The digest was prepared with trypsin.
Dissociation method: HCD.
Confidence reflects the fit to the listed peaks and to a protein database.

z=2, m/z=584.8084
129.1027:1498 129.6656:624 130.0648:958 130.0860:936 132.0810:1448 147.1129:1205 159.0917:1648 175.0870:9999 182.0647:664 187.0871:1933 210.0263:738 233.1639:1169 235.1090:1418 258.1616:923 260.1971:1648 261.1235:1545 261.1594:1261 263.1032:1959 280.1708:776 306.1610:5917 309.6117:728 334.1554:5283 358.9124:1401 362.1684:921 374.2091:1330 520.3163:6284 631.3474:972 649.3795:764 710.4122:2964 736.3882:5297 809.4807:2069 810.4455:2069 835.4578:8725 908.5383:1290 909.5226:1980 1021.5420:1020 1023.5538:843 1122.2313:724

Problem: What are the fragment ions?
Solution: 147.1129 y1 +K, 260.1971 y2 +L, 520.3163 y4 +PY, 736.3882 y6 +SE, 835.4578 y7 +V, 1021.5420 y8 +W, 334.1554 b2 +FW, 129.1027 y1-H2O, 130.0860 y1-NH3, 631.3474 y5-H2O, 306.1610 a2, 261.1235 internal-PY, 374.2091 internal-PYL, 159.0917 imm(W)

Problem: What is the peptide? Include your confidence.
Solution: FWVSEPYLK
Confidence in the match: very strong

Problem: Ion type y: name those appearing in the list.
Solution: y1, y2, y4, y6, y7 and y8.

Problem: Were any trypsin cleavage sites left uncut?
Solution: It has none.

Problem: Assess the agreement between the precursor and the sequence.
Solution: The expected m/z is 584.8055, making the error +5.0 ppm.